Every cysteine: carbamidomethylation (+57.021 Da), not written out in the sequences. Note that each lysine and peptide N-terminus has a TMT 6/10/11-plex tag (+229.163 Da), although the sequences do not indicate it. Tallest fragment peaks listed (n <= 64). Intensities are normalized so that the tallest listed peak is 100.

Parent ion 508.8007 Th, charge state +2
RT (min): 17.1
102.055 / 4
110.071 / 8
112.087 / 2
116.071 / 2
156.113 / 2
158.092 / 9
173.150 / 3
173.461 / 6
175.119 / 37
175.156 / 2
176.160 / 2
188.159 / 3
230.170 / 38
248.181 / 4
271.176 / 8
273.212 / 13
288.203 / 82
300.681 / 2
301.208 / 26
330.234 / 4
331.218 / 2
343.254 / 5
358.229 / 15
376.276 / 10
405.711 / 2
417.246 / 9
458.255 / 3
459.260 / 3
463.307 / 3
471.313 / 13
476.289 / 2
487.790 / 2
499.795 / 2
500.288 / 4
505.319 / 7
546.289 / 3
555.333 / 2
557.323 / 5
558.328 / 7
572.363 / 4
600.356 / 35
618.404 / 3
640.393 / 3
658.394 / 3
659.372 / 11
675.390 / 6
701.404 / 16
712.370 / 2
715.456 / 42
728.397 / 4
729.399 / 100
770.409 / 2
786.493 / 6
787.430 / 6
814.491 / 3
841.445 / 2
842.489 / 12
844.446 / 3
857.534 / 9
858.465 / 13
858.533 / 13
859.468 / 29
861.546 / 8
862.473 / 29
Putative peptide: AGIEELR
Estimated confidence: 0.60
Other contenders: AGIELER 0.05; AGLELER 0.05; anything else 0.30
Precursor neutral mass: 1015.587 Da
Fragment assignments (first sequence):
102.06  E immonium
112.09  R-17 immonium
158.09  y(1)-17
175.12  y(1)
230.17  cleaved tag
271.18  y(2)-17
273.21  a(1)
288.20  y(2)
301.21  b(1)
330.23  a(2)
358.23  b(2)
417.25  y(3)
471.31  b(3)
499.80  parent-18^2+
500.29  parent-17^2+
546.29  y(4)
572.36  a(4)
600.36  b(4)
659.37  y(5)
701.40  a(5)
729.40  b(5)
814.49  a(6)
842.49  b(6)

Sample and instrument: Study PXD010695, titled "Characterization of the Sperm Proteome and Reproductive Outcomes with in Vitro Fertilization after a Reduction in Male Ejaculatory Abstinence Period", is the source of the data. Source organism: Homo sapiens. Sample details: material: sperm from semen; clinical group: normal. The enzyme used for digestion was trypsin. Instrument: Orbitrap Fusion, HCD.